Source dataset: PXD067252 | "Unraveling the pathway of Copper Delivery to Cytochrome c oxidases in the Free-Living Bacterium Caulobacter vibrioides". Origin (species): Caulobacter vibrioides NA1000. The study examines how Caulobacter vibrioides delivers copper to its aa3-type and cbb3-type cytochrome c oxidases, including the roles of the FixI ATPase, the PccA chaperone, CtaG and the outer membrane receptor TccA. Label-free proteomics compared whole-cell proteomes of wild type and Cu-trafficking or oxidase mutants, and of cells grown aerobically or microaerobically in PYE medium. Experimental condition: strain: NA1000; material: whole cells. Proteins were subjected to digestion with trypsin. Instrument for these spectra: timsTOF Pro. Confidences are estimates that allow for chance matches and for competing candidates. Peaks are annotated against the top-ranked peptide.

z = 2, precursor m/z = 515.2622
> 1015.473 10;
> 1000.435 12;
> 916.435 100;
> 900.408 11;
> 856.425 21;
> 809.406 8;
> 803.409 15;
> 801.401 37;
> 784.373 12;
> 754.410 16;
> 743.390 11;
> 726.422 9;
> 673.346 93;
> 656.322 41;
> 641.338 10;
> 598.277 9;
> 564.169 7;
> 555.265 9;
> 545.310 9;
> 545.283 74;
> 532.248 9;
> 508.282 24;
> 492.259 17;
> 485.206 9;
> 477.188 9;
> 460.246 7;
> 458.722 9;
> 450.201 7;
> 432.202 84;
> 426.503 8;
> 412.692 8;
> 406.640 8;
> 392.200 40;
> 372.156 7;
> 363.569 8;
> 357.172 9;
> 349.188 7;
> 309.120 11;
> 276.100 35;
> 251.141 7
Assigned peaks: 276.100 is y2, 357.172 is b3, 432.202 is y3, 450.201 is y7-NH3^2+, 458.722 is y7^2+, 545.283 is y4, 656.322 is y5-NH3, 673.346 is y5, 726.422 is a6, 754.410 is b6, 784.373 is y6-NH3, 801.401 is y6, 916.435 is y7
Proposed sequence: IDQQIRPC[Carbamidomethyl]
Certainty: 0.99
Lower-ranked matches: -
Elemental formula: C42H72N14O14S
Calculated mass: 1028.5073 Da
Backbone bonds with an ion: 6 of 7
Precursor neutral mass: 1028.510 Da
Specificity: one end was not made by the enzyme
Stretches of unproven order: P7-C8